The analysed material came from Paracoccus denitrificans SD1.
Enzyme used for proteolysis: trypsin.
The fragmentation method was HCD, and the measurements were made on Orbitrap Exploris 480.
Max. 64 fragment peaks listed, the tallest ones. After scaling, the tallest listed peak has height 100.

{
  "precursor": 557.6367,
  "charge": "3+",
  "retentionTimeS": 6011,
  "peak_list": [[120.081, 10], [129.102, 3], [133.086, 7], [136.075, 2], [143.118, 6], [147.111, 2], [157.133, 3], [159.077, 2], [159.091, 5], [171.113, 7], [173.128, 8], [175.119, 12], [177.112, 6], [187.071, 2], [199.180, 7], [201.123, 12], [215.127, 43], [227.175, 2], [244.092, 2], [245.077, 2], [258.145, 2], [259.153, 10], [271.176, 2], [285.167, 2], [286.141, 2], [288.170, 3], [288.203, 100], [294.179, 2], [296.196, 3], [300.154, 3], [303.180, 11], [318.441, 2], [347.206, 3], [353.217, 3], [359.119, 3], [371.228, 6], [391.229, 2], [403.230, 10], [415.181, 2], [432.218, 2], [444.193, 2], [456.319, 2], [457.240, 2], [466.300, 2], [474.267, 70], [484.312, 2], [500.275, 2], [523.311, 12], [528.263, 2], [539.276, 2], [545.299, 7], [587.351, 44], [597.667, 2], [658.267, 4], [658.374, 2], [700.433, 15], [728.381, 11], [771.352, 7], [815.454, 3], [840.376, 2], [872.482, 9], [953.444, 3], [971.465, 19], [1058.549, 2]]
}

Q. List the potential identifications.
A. LSIGLEDAGDLIADIR - confident

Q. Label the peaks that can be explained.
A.
| m/z | ion |
|---|---|
| 288.203 | y2 |
| 474.267 | y4 |
| 587.351 | y5 |
| 971.465 | b10 |
| 700.433 | y6 |
| 175.119 | y1 |
| 201.123 | b2 |
| 728.381 | b7 |
| 403.230 | y3 |
| 872.482 | y8 |
| 173.128 | a2 |
| 199.180 | LI-CO internal |
| 171.113 | IG internal |
| 371.228 | b4 |
| 143.118 | IG-CO internal |
| 359.119 | DAGD internal |
| 815.454 | y7 |
| 296.196 | b3-H2O |
| 353.217 | b4-H2O |
| 300.154 | GLE internal |
| 1058.549 | y10 |
| 456.319 | a5 |
| 227.175 | LI internal |
| 271.176 | y2-NH3 |
| 294.179 | y5++ |
| 457.240 | y4-NH3 |
| 187.071 | DA internal |
| 258.145 | SIG internal |
| 245.077 | ED internal |
| 159.077 | DA-CO internal |
| 286.141 | GDL internal |
| 466.300 | b5-H2O |
| 415.181 | GLED internal |
| 484.312 | b5 |
| 244.092 | DAG internal |

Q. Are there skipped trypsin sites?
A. The peptide contains none.